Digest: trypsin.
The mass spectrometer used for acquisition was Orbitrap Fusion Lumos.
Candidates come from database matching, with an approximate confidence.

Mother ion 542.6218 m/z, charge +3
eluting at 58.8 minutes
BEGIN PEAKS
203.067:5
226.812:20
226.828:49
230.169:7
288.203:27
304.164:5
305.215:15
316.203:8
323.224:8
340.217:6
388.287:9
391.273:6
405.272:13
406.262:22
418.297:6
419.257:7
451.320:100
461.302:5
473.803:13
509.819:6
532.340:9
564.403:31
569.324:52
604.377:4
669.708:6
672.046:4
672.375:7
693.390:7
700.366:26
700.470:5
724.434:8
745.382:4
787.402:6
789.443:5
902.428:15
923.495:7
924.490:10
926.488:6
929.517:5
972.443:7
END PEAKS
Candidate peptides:
1. [+304.2071]-TYMSDC[+57.0215]LK[+304.2071] - 0.99
Molecular formula: C58[13C]14H118N12[15N]4O21S2
Mass error: -0.9 ppm
Share of listed intensity explained: 52%
Cleavages seen: 7 of 7
Order not fixed by the main ion series: none
Annotated peaks:
| m/z | ion |
|---|---|
| 203.067 | int SD |
| 305.215 | tag ion |
| 406.262 | b1 |
| 451.320 | y1 |
| 564.403 | y2 |
| 569.324 | b2 |
| 672.375 | a3 |
| 700.366 | b3 |
| 724.434 | y3 |
| 787.402 | b4 |
| 902.428 | b5 |
| 926.488 | y5 |